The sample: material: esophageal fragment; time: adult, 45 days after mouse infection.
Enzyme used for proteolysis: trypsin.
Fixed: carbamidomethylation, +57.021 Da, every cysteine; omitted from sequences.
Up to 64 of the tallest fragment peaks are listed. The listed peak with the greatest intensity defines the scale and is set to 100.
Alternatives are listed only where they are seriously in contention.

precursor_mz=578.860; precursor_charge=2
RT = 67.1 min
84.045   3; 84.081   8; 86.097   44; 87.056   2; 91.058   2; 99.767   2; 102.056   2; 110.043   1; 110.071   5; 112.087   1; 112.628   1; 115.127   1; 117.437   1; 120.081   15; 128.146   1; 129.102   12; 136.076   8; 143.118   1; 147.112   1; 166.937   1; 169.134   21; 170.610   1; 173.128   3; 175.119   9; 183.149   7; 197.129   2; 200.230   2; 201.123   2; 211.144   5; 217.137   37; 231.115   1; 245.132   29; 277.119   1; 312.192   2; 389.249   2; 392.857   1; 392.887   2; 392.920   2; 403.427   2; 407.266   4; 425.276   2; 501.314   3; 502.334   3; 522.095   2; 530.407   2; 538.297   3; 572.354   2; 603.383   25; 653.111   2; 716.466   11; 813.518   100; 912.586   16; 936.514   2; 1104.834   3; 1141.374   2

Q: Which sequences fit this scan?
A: LMVPLTILTR
Match probability: 0.99

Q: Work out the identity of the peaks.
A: y7 813.518 | immonium L/I 86.097 | a2 217.137 | b2 245.132 | y5 603.383 | internal VP-CO 169.134 | y8 912.586 | y6 716.466 | y1 175.119 | internal PL-CO 183.149 | internal PL 211.144 | y7²⁺ 407.266 | y4 502.334 | internal PLT 312.192 | y3 389.249 | internal VP 197.129 | internal PLTI 425.276 | internal MV 231.115 | immonium R-NH3 112.087

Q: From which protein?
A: Aldedh domain-containing protein (A0A3Q0KEJ5), residues 172 to 181.

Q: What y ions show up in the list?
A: y1, y3, y4, y5, y6, y7 and y8.

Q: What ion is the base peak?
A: It is y7 at m/z 813.518: the last 7 residues (PLTILTR), charge 1+.

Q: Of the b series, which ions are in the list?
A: b2.